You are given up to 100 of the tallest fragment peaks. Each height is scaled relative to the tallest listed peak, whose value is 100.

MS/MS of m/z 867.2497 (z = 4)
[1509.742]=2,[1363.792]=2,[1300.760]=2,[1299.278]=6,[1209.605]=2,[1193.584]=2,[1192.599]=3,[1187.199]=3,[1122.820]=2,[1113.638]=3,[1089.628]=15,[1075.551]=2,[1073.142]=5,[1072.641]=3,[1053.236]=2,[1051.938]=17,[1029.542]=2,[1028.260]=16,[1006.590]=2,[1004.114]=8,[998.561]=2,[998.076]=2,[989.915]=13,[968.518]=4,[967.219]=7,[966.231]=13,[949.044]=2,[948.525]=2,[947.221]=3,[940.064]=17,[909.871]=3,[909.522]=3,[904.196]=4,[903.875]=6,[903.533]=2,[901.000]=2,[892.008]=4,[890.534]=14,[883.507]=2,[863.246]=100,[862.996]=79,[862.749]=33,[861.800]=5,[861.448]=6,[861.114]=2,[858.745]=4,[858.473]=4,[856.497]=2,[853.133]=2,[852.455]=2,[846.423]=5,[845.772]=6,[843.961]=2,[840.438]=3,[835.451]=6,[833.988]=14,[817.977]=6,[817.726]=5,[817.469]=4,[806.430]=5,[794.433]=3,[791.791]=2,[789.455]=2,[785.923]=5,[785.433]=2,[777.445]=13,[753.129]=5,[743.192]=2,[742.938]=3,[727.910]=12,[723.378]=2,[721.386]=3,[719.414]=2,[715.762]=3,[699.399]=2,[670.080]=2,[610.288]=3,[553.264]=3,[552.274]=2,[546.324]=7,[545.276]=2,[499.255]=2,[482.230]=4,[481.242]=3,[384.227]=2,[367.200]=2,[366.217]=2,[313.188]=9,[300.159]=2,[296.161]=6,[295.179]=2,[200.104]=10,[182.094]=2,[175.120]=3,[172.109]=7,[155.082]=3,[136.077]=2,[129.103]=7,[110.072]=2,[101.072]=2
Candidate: QALADAGLEPKDIHKVILVGGSTRIPAVQEAIR
Chance of being right: 50%
Alternatives: QALADAGLEPKDIHKVLLVGGSTRIPAVQEAIR (50%)
Mass alone cannot separate the I and L versions.
Measured neutral mass: 3464.970 Da
Peak assignments for the leading candidate: 101.072: a1 | 110.072: immonium H | 172.109: a2 | 175.120: y1 | 182.094: b2-H2O | 200.104: b2 | 295.179: b3-H2O | 296.161: b3-NH3 | 300.159: y5-NH3 2+ | 313.188: b3 | 366.217: b4-H2O | 367.200: b4-NH3 | 384.227: b4 | 481.242: b5-H2O | 482.230: b5-NH3 | 499.255: b5 | 552.274: b6-H2O | 553.264: b6-NH3 | 610.288: b7-NH3 | 699.399: y13 2+ | 721.386: b14-H2O 2+ | 723.378: b8-NH3 | 727.910: y14 2+ | 753.129: y21 3+ | 777.445: y15 2+ | 785.433: b15-H2O 2+ | 785.923: b15-NH3 2+ | 794.433: b15 2+ | 817.469: y31 4+ | 817.726: y31 4+ 13C | 817.977: y31 4+ 13C2 | 833.988: y16 2+ | 835.451: b16-NH3 2+ | 843.961: b16 2+ | 862.749: precursor-H2O 4+ | 862.996: precursor-NH3 4+ | 863.246: precursor-NH3 4+ 13C | 883.507: y8 | 890.534: y17 2+ | 892.008: b17-NH3 2+ | 909.522: y25 3+ | 940.064: y18 2+ | 947.221: y26 3+ | 948.525: b18-NH3 2+ | 966.231: y27 3+ | 989.915: y28 3+ | 998.076: b19-NH3 2+ | 1004.114: y19 2+ | 1006.590: b19 2+ | 1028.260: y29 3+ | 1051.938: y30 3+ | 1072.641: y20 2+ | 1073.142: y20 2+ 13C | 1089.628: y31 3+ | 1192.599: b12-NH3 | 1209.605: b12 | 1299.278: y24 2+ | 1363.792: y25 2+

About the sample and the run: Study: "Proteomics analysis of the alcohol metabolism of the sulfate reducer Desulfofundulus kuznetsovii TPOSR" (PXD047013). In terms of species, the sample is from Desulfofundulus sp. TPOSR. Experimental condition: strain: TPOSR (DSM 110707); genome: GCF_011393055.1; material: cells; treatment: lactate (20 mM) as electron donor; time: mid-exponential phase. Cleaved with trypsin. Instrument and fragmentation method: Orbitrap Exploris 480, HCD.